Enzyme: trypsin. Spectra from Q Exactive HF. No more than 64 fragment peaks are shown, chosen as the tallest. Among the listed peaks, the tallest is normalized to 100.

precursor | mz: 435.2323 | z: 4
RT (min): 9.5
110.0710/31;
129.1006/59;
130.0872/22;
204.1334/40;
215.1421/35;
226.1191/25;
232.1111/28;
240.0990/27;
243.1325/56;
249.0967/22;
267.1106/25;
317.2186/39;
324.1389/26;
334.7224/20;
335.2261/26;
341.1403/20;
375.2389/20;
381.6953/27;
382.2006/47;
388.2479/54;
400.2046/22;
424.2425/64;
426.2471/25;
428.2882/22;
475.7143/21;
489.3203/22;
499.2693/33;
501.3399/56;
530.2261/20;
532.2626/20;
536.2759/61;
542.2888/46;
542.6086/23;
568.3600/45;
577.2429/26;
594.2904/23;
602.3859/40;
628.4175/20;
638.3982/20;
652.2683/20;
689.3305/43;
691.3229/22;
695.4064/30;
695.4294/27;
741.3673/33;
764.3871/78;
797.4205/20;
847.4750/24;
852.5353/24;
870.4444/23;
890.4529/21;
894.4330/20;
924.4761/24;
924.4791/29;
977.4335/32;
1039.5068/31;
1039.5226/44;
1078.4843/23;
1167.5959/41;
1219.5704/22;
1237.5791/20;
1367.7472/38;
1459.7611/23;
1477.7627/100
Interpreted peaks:
  204.1334 y2
  317.2186 y3
  388.2479 y4
  501.3399 y5
  638.3982 y6
  695.4294 y7
  924.4791 y9
  1039.5226 y10
  1167.5959 y11
  1367.7472 y13
  499.2693 y14^3
  542.2888 y15^3
  243.1325 b2
  1237.5791 b11
  129.1006 y1-18
  130.0872 y1-17
  1477.7627 y14-18
  1219.5704 b11-18
  215.1421 a2
  110.0710 imm. H
Peptide matches: {"LEQTVKDNDGHLALGK": 0.99}
Share of listed intensity explained: 39%; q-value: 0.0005; Protein: Glutathione S-transferase S1 (GstS1, P41043); Position in protein: 179-194; Neutral mass: 1736.900 Da